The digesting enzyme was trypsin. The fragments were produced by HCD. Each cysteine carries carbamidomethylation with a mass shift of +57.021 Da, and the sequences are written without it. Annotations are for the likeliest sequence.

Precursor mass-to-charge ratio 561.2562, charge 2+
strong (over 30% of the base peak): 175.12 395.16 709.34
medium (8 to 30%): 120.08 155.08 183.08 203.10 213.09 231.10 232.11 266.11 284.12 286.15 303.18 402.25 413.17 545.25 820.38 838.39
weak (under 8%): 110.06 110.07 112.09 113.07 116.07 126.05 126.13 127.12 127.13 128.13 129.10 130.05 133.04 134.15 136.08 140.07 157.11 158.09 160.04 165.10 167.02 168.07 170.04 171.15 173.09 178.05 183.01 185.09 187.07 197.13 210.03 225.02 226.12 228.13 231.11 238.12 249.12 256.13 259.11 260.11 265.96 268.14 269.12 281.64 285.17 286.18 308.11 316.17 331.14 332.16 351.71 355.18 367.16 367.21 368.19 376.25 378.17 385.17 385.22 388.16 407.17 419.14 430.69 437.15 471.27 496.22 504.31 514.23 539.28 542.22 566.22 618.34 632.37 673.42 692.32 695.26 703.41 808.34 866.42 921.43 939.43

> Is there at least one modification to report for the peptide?
Yes, the peptide has cyclisation to pyroglutamate on the N-terminus.

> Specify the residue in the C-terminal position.
That is arginine (R).

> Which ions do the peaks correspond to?
| m/z | ion |
|---|---|
| 709.34 | y5 |
| 175.12 | y1 |
| 395.16 | b4-H2O |
| 402.25 | y3 |
| 303.18 | y2 |
| 838.39 | y6 |
| 231.10 | int(TE) |
| 183.08 | b2 |
| 820.38 | y6-H2O |
| 284.12 | b3 |
| 120.08 | immonium F |
| 286.15 | y2-NH3 |
| 213.09 | int(TE-H2O) |
| 266.11 | b3-H2O |
| 203.10 | int(TE-CO) |
| 232.11 | int(CV-CO) |
| 155.08 | a2 |
| 413.17 | b4 |
| 545.25 | y4-NH3 |
| 133.04 | immonium C(cam) |
| 308.11 | int(FC) |
| 692.32 | y5-NH3 |
| 260.11 | int(CV) |
| 173.09 | int(AT) |
| 419.14 | int(EFC-H2O) |
| 385.22 | y3-NH3 |
| 256.13 | a3 |
| 158.09 | y1-NH3 |
| 228.13 | int(VQ) |
| 939.43 | y7 |
| 112.09 | immonium R-NH3 |
| 388.16 | int(CVQ) |
| 385.17 | a4 |
| 542.22 | b5-H2O |
| 407.17 | int(FCV) |
| 378.17 | int(TEF) |
| 285.17 | y2-H2O |
| 921.43 | y7-H2O |
| 157.11 | y1-H2O |
| 355.18 | y5++ |
| 281.64 | y4++ |
| 437.15 | int(EFC) |

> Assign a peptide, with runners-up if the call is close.
(pyro)-QATEFCVQR
Confidence in the match: 0.99

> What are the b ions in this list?
b2, b3 and b4.

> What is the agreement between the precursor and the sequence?
From the calculated m/z, 561.2558, an error of +0.6 ppm follows.